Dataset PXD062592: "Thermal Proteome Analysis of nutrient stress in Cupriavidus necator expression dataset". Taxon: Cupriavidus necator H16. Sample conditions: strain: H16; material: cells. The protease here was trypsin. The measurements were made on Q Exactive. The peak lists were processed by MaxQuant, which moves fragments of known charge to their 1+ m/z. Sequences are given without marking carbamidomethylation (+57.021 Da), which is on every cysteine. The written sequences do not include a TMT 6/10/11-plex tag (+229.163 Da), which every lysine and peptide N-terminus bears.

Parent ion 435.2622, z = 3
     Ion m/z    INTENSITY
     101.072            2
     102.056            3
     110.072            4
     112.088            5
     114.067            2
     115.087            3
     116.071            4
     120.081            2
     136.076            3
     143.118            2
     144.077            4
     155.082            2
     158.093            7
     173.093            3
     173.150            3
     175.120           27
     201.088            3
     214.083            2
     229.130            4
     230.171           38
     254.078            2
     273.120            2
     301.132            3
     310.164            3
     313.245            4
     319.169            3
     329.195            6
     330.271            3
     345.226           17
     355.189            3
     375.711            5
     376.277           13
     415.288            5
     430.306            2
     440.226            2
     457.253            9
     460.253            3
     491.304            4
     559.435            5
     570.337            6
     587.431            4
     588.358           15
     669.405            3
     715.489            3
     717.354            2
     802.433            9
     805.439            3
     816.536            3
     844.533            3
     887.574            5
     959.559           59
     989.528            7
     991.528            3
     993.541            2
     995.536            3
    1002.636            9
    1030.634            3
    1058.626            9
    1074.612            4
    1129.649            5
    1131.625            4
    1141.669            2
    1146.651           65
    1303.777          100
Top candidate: KQEDVAR, near certain
Modified residues: only the fixed ones; Formula: C50[13C]8H100N14[15N]2O17; Precursor mass error: -1.1 ppm; Backbone bonds with an ion: 6 of 6; From protein: Helix-turn-helix XRE-family like protein (H16_B1672, Q0K0L7); Taxon: Cupriavidus necator; Precursor neutral mass: 1302.765 Da; Order not shown by the fragments: none
Peak assignments: 101.072 immonium Q | 102.056 immonium E | 112.088 immonium R-NH3 | 158.093 y1-NH3 | 175.120 y1 | 229.130 y2-NH3 | 230.171 cleaved tag | 345.226 y3 | 460.253 y4 | 559.435 a1 | 587.431 b1 | 715.489 b2 | 717.354 y6 | 816.536 a3 | 844.533 b3 | 959.559 b4 | 1030.634 a5 | 1058.626 b5 | 1303.777 precursor